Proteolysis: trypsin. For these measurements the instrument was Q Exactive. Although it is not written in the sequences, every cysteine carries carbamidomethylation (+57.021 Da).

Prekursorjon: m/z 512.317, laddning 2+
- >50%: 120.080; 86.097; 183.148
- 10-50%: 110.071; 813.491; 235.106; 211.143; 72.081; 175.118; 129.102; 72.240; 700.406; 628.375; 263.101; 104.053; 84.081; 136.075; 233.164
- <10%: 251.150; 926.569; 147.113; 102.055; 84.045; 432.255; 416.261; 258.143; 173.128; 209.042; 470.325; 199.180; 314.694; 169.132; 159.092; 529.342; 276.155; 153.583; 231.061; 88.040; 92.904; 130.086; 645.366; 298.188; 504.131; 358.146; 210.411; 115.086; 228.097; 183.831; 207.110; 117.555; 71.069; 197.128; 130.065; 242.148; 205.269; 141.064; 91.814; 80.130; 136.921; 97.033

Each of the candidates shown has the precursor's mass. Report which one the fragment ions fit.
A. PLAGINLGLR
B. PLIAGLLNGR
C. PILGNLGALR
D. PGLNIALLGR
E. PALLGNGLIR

Final answer: C, PILGNLGALR. Count the b and y ions that match: 4 for A, 5 for B, 7 for C, 3 for D and 2 for E.

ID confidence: 0.99
Peak annotations:
86.097: imm. L/I
175.118: y1
183.148: a2
211.143: b2
242.148: internal LGA
416.261: y4
529.342: y5
700.406: y7
813.491: y8
926.569: y9